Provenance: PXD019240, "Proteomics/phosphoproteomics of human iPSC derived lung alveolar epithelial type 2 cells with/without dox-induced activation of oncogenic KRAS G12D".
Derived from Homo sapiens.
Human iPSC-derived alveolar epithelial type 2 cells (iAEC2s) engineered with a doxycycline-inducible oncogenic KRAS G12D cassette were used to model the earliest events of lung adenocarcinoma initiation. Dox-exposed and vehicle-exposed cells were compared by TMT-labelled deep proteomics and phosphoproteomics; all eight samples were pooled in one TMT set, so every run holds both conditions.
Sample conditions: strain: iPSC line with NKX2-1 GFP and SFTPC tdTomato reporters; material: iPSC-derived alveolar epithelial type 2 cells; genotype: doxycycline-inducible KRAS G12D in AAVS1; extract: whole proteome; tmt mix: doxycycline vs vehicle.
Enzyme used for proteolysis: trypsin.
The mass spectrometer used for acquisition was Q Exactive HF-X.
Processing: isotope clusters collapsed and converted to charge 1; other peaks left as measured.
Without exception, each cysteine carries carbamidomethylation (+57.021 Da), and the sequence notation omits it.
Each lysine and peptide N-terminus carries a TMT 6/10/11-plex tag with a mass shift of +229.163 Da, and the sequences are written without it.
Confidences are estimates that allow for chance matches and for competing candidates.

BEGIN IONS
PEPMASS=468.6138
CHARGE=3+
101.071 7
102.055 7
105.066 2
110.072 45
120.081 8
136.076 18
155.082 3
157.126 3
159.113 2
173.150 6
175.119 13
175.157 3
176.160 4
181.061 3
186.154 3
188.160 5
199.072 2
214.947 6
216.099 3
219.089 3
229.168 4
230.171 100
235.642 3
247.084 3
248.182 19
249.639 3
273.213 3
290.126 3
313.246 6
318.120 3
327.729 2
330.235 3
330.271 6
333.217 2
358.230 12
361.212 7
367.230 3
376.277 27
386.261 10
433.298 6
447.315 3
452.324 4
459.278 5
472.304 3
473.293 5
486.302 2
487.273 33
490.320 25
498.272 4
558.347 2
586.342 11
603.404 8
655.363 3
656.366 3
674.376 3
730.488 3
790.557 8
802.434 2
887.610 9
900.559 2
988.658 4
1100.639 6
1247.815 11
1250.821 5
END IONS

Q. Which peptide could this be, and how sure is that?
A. QEVSQLNK
Reliability: confident

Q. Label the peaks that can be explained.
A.
Q immonium 101.071
E immonium 102.055
tag ion 230.171
a1 330.235
b1 358.230
y1 376.277
y2-NH3 473.293
b2 487.273
y2 490.320
a3 558.347
b3 586.342
y3 603.404
b4-H2O 655.363

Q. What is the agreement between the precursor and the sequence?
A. The expected m/z is 468.6135, making the error +0.7 ppm.

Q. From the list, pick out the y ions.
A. y1, y2 and y3.

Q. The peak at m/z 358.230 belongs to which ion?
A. You are looking at b1 at m/z 358.230, which corresponds to the first residue (Q), charge 1+.

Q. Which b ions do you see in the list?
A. b1, b2 and b3.